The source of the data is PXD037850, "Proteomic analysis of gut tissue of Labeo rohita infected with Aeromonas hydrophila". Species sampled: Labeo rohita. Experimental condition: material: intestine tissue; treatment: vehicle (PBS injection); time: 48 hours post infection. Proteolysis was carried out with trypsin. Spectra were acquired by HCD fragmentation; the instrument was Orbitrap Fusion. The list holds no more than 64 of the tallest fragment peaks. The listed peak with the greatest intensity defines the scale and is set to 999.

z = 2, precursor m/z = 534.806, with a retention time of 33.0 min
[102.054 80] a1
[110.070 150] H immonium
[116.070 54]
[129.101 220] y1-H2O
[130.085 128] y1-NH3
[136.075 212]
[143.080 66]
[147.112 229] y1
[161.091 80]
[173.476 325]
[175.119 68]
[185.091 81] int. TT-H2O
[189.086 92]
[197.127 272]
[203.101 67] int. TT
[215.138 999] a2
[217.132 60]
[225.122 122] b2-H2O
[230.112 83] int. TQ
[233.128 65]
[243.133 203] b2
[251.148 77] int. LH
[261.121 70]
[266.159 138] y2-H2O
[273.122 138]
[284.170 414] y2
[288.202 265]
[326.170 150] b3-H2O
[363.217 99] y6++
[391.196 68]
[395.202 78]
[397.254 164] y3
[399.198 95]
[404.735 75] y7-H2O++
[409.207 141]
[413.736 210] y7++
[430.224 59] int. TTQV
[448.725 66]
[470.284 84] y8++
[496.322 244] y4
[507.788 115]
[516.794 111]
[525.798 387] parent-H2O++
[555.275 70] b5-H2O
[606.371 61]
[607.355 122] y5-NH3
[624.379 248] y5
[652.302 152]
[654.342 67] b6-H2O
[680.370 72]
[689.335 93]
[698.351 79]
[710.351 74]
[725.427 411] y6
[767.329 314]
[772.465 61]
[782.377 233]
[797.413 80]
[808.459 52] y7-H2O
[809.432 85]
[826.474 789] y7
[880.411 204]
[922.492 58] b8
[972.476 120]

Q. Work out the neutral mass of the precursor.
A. 1067.597 Da, where the mass equals 2 times (m/z − 1.00728).

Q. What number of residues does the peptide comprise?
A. Length: 9 residues.

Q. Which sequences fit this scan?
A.
1) ELTTQVLHK (prob. 99%)